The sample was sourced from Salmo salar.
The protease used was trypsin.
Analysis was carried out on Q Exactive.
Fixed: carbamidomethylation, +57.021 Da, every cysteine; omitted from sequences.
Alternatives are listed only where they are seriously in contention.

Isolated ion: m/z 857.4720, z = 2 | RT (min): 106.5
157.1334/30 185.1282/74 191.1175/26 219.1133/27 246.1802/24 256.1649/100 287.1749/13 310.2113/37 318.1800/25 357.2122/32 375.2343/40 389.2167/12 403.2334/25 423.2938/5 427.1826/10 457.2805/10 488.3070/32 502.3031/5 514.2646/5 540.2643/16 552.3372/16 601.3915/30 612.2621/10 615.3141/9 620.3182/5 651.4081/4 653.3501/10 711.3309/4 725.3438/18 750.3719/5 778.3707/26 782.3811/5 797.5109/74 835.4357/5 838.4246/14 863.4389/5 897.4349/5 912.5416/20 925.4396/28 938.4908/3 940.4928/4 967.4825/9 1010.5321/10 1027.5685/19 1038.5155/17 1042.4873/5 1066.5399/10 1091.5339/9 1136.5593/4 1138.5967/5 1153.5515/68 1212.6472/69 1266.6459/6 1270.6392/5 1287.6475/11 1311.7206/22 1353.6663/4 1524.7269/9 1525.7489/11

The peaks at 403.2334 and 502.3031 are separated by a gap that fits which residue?
A residue mass of 99.0684, that of valine (V), matches the observed gap of 99.0697.

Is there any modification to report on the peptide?
None.

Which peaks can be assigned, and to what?
246.1802: y2; 488.3070: y4; 601.3915: y5; 797.5109: y7; 912.5416: y8; 1027.5685: y9; 1212.6472: y11; 1311.7206: y12; 185.1282: b2; 256.1649: b3; 403.2334: b4; 502.3031: b5; 357.2122: y3-18; 1010.5321: y9-17; 1138.5967: y10-17; 157.1334: a2; 191.1175: internal-AF-28; 219.1133: internal-AF; 310.2113: internal-PVL; 318.1800: internal-AFV; 423.2938: internal-PVLI; 427.1826: internal-DDPV; 552.3372: internal-PVLIE; 651.4081: internal-PVLIEV

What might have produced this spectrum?
ALAFVGQDDPVLIEVK (confidence 99%)

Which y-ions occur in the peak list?
y2, y4, y5, y7, y8, y9, y11 and y12.